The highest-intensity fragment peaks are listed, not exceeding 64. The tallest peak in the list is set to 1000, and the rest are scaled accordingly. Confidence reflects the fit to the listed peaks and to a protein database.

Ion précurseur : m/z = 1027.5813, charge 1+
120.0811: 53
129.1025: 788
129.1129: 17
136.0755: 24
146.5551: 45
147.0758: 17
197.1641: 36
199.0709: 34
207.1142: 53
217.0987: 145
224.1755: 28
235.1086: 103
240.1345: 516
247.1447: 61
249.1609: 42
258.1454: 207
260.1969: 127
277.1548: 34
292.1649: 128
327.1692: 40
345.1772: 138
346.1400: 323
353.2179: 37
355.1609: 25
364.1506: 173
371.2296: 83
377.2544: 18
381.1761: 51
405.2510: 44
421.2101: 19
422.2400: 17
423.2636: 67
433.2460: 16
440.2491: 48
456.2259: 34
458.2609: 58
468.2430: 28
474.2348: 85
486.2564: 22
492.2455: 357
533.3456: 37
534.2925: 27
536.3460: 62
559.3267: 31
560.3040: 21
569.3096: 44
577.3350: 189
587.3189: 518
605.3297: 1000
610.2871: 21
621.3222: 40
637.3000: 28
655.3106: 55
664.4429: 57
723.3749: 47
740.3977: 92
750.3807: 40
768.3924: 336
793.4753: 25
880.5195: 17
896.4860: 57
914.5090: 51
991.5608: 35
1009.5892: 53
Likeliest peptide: FSEKIYKL
Assignment confidence: very high, 99%
Next best: none in contention
Calculated mass: 1026.5750 Da | Bond coverage: 7 of 7 | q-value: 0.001 | Protein: Proteasome subunit alpha type-4 (PSMA4, P25789) | Observed mass: 1026.574 Da
Fragment annotation:
  260.1969 y2
  423.2636 y3
  536.3460 y4
  664.4429 y5
  793.4753 y6
  880.5195 y7
  235.1086 b2
  364.1506 b3
  492.2455 b4
  605.3297 b5
  768.3924 b6
  896.4860 b7
  405.2510 y3-H2O
  474.2348 b4-H2O
  587.3189 b5-H2O
  750.3807 b6-H2O
  207.1142 a2
  577.3350 a5
  740.3977 a6
  240.1345 internal EK-H2O
  249.1609 internal IY-CO
  258.1454 internal EK
  277.1548 internal IY
  292.1649 internal YK
  327.1692 internal SEK-H2O
  345.1772 internal SEK
  353.2179 internal EKI-H2O
  371.2296 internal EKI
  458.2609 internal SEKI
  533.3456 internal KIYK
  534.2925 internal EKIY
  120.0811 imm. F
  136.0755 imm. Y

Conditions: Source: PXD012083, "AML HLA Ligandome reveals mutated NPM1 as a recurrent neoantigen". The sample material stems from Homo sapiens. No protease was added before measurement. Fragmented using HCD.